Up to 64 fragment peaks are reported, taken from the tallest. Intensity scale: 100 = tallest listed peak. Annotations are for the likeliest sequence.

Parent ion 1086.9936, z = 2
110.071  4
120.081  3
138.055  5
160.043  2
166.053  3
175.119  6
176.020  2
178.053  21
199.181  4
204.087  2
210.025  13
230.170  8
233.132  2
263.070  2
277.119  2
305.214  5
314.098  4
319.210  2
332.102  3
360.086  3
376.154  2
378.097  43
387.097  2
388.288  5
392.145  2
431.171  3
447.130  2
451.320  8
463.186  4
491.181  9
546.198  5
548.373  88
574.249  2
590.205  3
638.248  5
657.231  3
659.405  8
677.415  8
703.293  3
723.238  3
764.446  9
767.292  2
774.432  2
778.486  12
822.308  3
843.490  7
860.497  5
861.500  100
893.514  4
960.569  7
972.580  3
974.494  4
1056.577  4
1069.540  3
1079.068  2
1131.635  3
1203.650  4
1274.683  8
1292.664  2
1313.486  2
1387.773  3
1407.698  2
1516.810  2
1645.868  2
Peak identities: 120.081 Imm-F; 263.070 internal DM[+15.9949]; 277.119 internal FE; 305.214 whole tag; 314.098 b3-CH4SO; 332.102 internal C[+57.0215]GN; 360.086 b3-H2O; 376.154 internal DM[+15.9949]I; 378.097 b3; 392.145 internal FED; 431.171 internal C[+57.0215]GNV; 447.130 internal DC[+57.0215]GN; 451.320 y1; 463.186 a4; 491.181 b4; 548.373 y2; 574.249 b5-CH4SO; 638.248 b5; 659.405 y3-H2O; 677.415 y3; 703.293 b6-CH4SO; 764.446 y4; 767.292 b6; 843.490 y5-H2O; 861.500 y5; 960.569 y6; 1131.635 y8
Candidate: DDM[+15.9949]IFEDC[+57.0215]GNVPSEPK[+304.2071] 99%
Error: +2.3 ppm; Protein's organism: Mus musculus; Measured neutral mass: 2171.973 Da

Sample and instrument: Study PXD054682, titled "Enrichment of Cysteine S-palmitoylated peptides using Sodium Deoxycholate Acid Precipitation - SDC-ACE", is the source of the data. Species listed for the study: Acyrthosiphon pisum and Mus musculus. Sample conditions: material: tissue membrane protein fraction (pooled TMT mix of six tissues); tmt channels: kidney, heart, brain, liver, brown adipose tissue, white adipose tissue (2 replicates each), tissue mixture; extract: SDC-ACE enriched de-palmitoylated peptides; method: TMTpro labelling, high pH RP fractionation, Orbitrap Exploris 480, HCD; fraction: high pH fraction 04. Protein digestion was performed with trypsin. Fragmentation type: HCD.